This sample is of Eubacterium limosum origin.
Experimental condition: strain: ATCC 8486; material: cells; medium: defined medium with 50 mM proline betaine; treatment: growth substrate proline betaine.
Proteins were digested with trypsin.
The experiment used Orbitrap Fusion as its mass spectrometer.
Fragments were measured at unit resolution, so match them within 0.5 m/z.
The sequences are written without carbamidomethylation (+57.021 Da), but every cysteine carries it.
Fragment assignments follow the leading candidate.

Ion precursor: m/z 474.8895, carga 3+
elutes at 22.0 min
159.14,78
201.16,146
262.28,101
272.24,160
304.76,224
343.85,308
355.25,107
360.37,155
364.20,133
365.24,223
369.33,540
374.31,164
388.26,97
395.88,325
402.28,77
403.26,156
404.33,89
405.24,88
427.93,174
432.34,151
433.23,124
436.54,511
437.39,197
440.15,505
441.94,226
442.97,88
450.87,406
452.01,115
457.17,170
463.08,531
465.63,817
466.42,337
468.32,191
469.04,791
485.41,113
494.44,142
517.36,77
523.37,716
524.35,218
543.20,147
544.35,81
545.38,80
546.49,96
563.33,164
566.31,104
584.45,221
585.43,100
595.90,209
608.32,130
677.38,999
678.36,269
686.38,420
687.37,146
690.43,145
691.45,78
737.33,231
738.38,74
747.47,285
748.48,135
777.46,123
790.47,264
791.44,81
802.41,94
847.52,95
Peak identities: 262.28: y5++; 304.76: b5++; 343.85: y6++; 360.37: b6-H2O++; 365.24: y3; 369.33: b6++; 450.87: b7++; 465.63: y8++; 469.04: parent-H2O+++; 485.41: b8-H2O++; 494.44: b8++; 523.37: y5; 524.35: y5 isotope; 608.32: b5; 686.38: y6; 687.37: y6 isotope; 737.33: b6; 738.38: b6 isotope
Peptide: SKNYDEYSAAFK
Confidence in the match: very strong, 99%
Modifications: none; Calculated monoisotopic mass: 1421.6463 Da; Bond coverage: 6 of 11; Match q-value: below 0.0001; Order not shown by the fragments: S1-Y4, A10-K12